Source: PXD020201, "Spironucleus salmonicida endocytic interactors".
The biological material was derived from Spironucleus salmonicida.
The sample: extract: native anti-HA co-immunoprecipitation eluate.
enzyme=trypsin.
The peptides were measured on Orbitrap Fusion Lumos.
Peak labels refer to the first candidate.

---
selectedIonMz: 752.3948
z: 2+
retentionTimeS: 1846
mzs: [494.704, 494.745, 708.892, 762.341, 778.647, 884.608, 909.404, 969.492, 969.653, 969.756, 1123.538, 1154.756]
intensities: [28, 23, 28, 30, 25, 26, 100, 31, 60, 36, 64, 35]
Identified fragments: 762.341 (y7), 909.404 (y8 +F), 1123.538 (y10 +TI)
What it could be:
#1 GIPITIFGDGEQTR | 60%
Precursor neutral mass: 1502.775 Da